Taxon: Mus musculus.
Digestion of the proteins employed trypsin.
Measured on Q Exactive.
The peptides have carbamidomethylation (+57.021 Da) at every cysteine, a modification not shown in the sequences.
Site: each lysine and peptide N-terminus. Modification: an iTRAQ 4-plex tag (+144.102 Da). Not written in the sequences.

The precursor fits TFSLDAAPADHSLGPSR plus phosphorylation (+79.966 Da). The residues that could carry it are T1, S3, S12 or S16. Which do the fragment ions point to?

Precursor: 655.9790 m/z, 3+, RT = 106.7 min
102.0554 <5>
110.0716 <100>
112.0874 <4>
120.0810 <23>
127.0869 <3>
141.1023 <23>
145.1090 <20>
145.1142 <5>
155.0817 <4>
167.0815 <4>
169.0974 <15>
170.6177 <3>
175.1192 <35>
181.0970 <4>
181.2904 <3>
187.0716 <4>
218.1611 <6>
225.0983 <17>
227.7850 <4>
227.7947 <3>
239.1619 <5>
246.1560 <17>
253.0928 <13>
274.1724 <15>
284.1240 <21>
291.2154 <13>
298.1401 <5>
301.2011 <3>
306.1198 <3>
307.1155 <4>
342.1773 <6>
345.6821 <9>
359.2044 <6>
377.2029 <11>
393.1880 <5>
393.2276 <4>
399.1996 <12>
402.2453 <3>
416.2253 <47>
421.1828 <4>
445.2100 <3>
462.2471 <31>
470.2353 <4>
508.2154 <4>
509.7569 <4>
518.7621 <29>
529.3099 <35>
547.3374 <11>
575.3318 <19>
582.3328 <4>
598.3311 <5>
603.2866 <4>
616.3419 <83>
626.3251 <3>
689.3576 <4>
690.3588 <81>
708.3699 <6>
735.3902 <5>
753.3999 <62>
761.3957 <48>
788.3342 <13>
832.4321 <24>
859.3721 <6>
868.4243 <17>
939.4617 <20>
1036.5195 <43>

b(1) at 246.1560 and b(2) at 393.2276 can be explained by S3 but not by T1. The signal assigned to y(6) at 616.3419, y(7) at 753.3999 and y(10) at 1036.5195 is compatible with S3 and not with S12. Compatible with y(4) at 416.2253, y(6) at 616.3419 and y(7) at 753.3999: S3. Not compatible: S16. site: S3 | peptide: TFS(ph)LDAAPADHSLGPSR.

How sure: firm, 99%
Assigned peaks: 110.07 -> imm. H; 112.09 -> imm. R-17; 120.08 -> imm. F; 127.09 -> int GP-28; 141.10 -> int AP-28; 145.11 -> cleaved tag; 155.08 -> int GP; 169.10 -> int AP; 175.12 -> y(1); 187.07 -> int DA; 218.16 -> a(1); 225.10 -> int HS; 246.16 -> b(1); 253.09 -> int DH; 284.12 -> int PAD; 342.18 -> y(3)-17; 359.20 -> y(3); 377.20 -> y(7)^2; 393.23 -> b(2); 399.20 -> y(4)-17; 416.23 -> y(4); 421.18 -> int PADH; 462.25 -> b(3)-98; 470.24 -> y(9)^2; 508.22 -> int PADHS; 509.76 -> y(10)-18^2; 518.76 -> y(10)^2; 529.31 -> y(5); 575.33 -> b(4)-98; 598.33 -> y(6)-18; 616.34 -> y(6); 690.36 -> b(5)-98; 735.39 -> y(7)-18; 753.40 -> y(7); 761.40 -> b(6)-98; 788.33 -> b(5); 832.43 -> b(7)-98; 859.37 -> b(6); 868.42 -> y(8); 939.46 -> y(9); 1036.52 -> y(10)